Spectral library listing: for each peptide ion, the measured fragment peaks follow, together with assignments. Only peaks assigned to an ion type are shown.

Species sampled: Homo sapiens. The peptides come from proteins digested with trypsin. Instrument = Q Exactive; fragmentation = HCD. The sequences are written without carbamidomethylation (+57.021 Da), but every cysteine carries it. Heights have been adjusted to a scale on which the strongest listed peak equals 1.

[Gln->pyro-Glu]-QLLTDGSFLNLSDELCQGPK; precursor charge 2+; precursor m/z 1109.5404
1. 120.081 0.08 [Imm-F]
2. 129.102 0.06 [y1-H2O]
3. 147.112 0.06 [y1]
4. 217.082 0.04 [internal-TD]
5. 244.165 0.04 [y2]
6. 274.103 0.17 [internal-TDG]
7. 274.119 0.04 [internal-LC]
8. 301.186 0.26 [y3]
9. 310.212 0.08 [a3]
10. 338.207 0.31 [b3]
11. 421.244 0.20 [b4-H2O]
12. 429.244 0.16 [y4]
13. 439.254 0.34 [b4]
14. 445.194 0.05 [internal-LSDE]
15. 536.269 0.16 [b5-H2O]
16. 554.281 0.25 [b5]
17. 589.274 0.35 [y5]
18. 593.293 0.05 [b6-H2O]
19. 611.300 0.17 [b6]
20. 680.324 0.45 [b7-H2O]
21. 698.334 0.15 [b7]
22. 702.357 0.23 [y6]
23. 827.388 0.27 [b8-H2O]
24. 831.401 0.30 [y7]
25. 946.427 0.32 [y8]
26. 958.484 0.06 [b9]
27. 1015.450 0.06 [y9-H2O]
28. 1033.459 1.00 [y9]
29. 1128.538 0.05 [y10-H2O]
30. 1146.543 0.44 [y10]
31. 1185.606 0.21 [b11]
32. 1243.558 0.17 [y11-NH3]
33. 1260.584 0.98 [y11]
34. 1356.644 0.05 [y12-NH3]
35. 1373.676 0.54 [y12]
36. 1520.731 0.19 [y13]
37. 1607.762 0.05 [y14]
38. 1664.793 0.07 [y15]
Confidence: 99%

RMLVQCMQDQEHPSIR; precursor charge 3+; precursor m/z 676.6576
1. 101.071 0.37 [Imm-Q]
2. 102.055 0.27 [Imm-E]
3. 104.053 0.15 [Imm-M]
4. 110.071 0.74 [Imm-H]
5. 133.043 0.14 [Imm-C(cam)]
6. 175.119 0.25 [y1]
7. 201.123 0.21 [b3²⁺]
8. 305.177 0.11 [y5²⁺]
9. 395.166 0.54 [internal-QEH]
10. 401.233 0.12 [b3]
11. 472.286 1.00 [y4]
12. 500.300 0.29 [b4]
13. 501.248 0.23 [internal-LVQC]
14. 609.345 0.34 [y5]
15. 628.359 0.41 [b5]
16. 670.980 0.23 [precursor-NH3³⁺]
17. 738.386 0.16 [y6]
18. 778.839 0.12 [b12²⁺]
19. 788.390 0.36 [b6]
20. 866.447 0.17 [y7]
21. 891.434 0.18 [a7]
22. 919.427 0.21 [b7]
23. 981.477 0.30 [y8]
24. 1109.529 0.17 [y9]
25. 1162.512 0.28 [b9]
26. 1419.614 0.24 [b11]
Confidence: 99%

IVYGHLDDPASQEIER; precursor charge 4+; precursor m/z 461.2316
1. 101.071 0.32 [Imm-Q]
2. 102.055 0.25 [Imm-E]
3. 110.072 0.36 [Imm-H]
4. 136.076 0.38 [Imm-Y]
5. 158.092 0.12 [y1-NH3]
6. 175.119 0.79 [y1]
7. 185.165 0.92 [a2]
8. 195.088 0.09 [internal-GH]
9. 213.160 0.44 [b2]
10. 215.139 0.13 [internal-EI-CO]
11. 216.097 0.11 [internal-SQ]
12. 243.134 0.08 [internal-EI]
13. 251.150 0.08 [internal-HL]
14. 286.151 0.08 [y2-H2O]
15. 287.135 0.12 [y2-NH3]
16. 304.161 0.47 [y2]
17. 328.672 0.15 [y5-H2O²⁺]
18. 358.150 0.16 [internal-YGH]
19. 372.679 0.10 [y6-NH3²⁺]
20. 417.245 0.79 [y3]
21. 456.232 0.08 [y8-H2O²⁺]
22. 457.224 0.23 [b8²⁺]
23. 481.204 0.16 [internal-HLDD]
24. 505.750 0.08 [b9²⁺]
25. 528.278 0.24 [y4-H2O]
26. 546.287 1.00 [y4]
27. 570.302 0.09 [b5]
28. 657.319 0.43 [y5-NH3]
29. 674.345 0.29 [y5]
30. 743.369 0.08 [y6-H2O]
31. 744.355 0.10 [y6-NH3]
32. 761.377 0.40 [y6]
33. 895.430 0.09 [b8-H2O]
34. 913.439 0.99 [b8]
Confidence: 99%

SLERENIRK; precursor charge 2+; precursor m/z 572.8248
1. 112.087 0.03 [Imm-R-NH3]
2. 129.102 0.12 [y1-H2O]
3. 130.086 0.03 [y1-NH3]
4. 147.112 0.07 [y1]
5. 173.128 0.20 [a2]
6. 201.123 0.08 [b2]
7. 285.203 0.03 [y2-H2O]
8. 408.245 0.10 [y6²⁺]
9. 499.771 0.22 [b8²⁺]
10. 520.792 0.04 [y8-NH3²⁺]
11. 530.342 0.04 [y4]
12. 563.815 0.47 [precursor-H2O²⁺]
13. 564.310 1.00 [precursor-NH3²⁺]
14. 615.308 0.03 [b5]
15. 659.381 0.05 [y5]
16. 798.456 0.04 [y6-NH3]
17. 814.438 0.05 [a7]
18. 842.435 0.09 [b7]
19. 927.496 0.11 [y7-NH3]
Confidence: 95%

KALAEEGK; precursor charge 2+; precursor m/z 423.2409
1. 101.108 0.04 [a1]
2. 129.102 1.00 [y1-H2O]
3. 130.086 0.13 [y1-NH3]
4. 147.112 0.16 [y1]
5. 182.128 0.04 [b2-H2O]
6. 183.112 0.10 [b2-NH3]
7. 185.128 0.10 [internal-AL]
8. 186.123 0.03 [y2-H2O]
9. 200.139 0.04 [b2]
10. 201.086 0.03 [internal-AE]
11. 204.134 0.28 [y2]
12. 256.165 0.03 [internal-ALA]
13. 314.170 0.08 [internal-LAE]
14. 315.165 0.09 [y3-H2O]
15. 330.127 0.02 [internal-AEE]
16. 333.175 0.16 [y3]
17. 414.726 0.18 [precursor-NH3²⁺]
18. 444.208 0.04 [y4-H2O]
19. 462.218 0.08 [y4]
20. 533.257 0.19 [y5]
21. 646.339 0.46 [y6]
22. 717.375 0.62 [y7]
Confidence: 99%

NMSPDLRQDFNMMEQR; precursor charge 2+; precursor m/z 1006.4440
1. 112.087 0.02 [Imm-R-NH3]
2. 158.092 0.02 [y1-NH3]
3. 175.119 0.17 [y1]
4. 213.087 0.02 [internal-PD]
5. 218.095 0.06 [a2]
6. 229.119 0.02 [internal-DL]
7. 246.090 0.11 [b2]
8. 286.150 0.07 [y2-NH3]
9. 300.118 0.02 [internal-SPD]
10. 303.177 0.31 [y2]
11. 316.096 0.02 [b3-NH3]
12. 333.121 0.05 [b3]
13. 415.192 0.02 [y3-NH3]
14. 432.218 0.03 [y3]
15. 513.277 0.03 [internal-DLRQ]
16. 546.232 0.02 [y4-NH3]
17. 563.260 0.03 [y4]
18. 677.801 0.03 [y10²⁺]
19. 694.300 0.03 [y5]
20. 725.828 0.03 [y11-NH3²⁺]
21. 734.342 1.00 [y11²⁺]
22. 783.343 0.02 [y12-NH3²⁺]
23. 791.314 0.02 [y6-NH3]
24. 797.354 0.02 [b7-NH3]
25. 808.338 0.04 [y6]
26. 814.385 0.04 [b7]
27. 831.869 0.05 [y13-NH3²⁺]
28. 840.382 0.06 [y13²⁺]
29. 875.384 0.05 [y14-NH3²⁺]
30. 883.898 0.04 [y14²⁺]
31. 942.442 0.02 [b8]
32. 949.419 0.03 [y15²⁺]
33. 955.409 0.37 [y7]
34. 997.435 0.08 [precursor-H2O²⁺]
35. 997.927 0.48 [precursor-NH3²⁺]
36. 1040.441 0.02 [b9-NH3]
37. 1053.413 0.02 [y8-NH3]
38. 1057.470 0.28 [b9]
39. 1070.435 0.06 [y8]
40. 1181.470 0.02 [y9-NH3]
41. 1198.493 0.08 [y9]
42. 1204.531 0.03 [b10]
43. 1318.580 0.02 [b11]
44. 1337.565 0.04 [y10-NH3]
45. 1449.617 0.03 [b12]
46. 1450.641 0.04 [y11-NH3]
47. 1565.665 0.02 [y12-NH3]
48. 1580.659 0.03 [b13]
49. 1662.738 0.06 [y13-NH3]
50. 1681.707 0.03 [a14]
51. 1692.688 0.01 [b14-NH3]
52. 1709.706 0.14 [b14]
53. 1749.754 0.02 [y14-NH3]
54. 1837.764 0.04 [b15]
Confidence: 99%